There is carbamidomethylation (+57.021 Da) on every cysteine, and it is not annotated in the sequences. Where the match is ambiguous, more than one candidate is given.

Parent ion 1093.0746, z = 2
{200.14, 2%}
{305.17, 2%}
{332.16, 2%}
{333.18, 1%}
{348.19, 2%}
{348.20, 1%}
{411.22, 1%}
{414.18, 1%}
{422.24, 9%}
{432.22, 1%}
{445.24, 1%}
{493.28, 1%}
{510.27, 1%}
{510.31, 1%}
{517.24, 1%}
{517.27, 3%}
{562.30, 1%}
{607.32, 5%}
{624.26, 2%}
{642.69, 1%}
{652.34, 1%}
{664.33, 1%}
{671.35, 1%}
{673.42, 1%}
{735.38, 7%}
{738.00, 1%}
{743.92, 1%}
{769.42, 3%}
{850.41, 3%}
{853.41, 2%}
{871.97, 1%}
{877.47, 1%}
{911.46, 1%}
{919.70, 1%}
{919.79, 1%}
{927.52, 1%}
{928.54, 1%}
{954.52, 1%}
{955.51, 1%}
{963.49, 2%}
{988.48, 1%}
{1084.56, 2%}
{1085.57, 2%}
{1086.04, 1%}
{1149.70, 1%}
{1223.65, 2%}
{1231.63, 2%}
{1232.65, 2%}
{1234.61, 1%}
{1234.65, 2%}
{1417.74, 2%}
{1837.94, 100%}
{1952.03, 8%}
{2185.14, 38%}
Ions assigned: y3 +SAR (333.18) | y5 +PS (517.27) | y6 +F (664.33) | y7 +A (735.38) | y12 (1231.63) | y18 (1837.94) | b3 +SFI (348.19) | b4 +P (445.24) | b7 +PQV (769.42) | b12 (1223.65) | y12-H2O++ (607.32) | b6-H2O (652.34) | precursor-NH3++ (1084.56) | precursor (2185.14) | int. FPS (332.16) | int. PPQV (422.24) | int. PPQVA (493.28)
Putative peptide: SFIPPQVANPTALNAFPSSAR
How sure: probable, 90%
Precursor mass error: +0.9 ppm | Intensity explained: 75% | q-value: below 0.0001 | Species: Schizosaccharomyces pombe | Observed mass: 2184.135 Da

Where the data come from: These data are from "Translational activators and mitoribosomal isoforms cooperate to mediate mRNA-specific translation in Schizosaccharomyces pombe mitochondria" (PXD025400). The sample is from Schizosaccharomyces pombe 927. The study identifies translational activators (Cbp7, Cbp8) and partners controlling Cytb and Cox1 synthesis in fission yeast mitochondria. cMyc-tagged Cbp7, Mrh5 and Ppr4 were immunoprecipitated from mitochondrial extracts, with an untagged wild type as control, and co-purifying proteins were identified by LC-MS/MS. Recorded for this sample: material: mitochondria; extract: anti-cMyc immunoprecipitate. Digestion enzyme: trypsin. Instrument for these spectra: timsTOF Pro.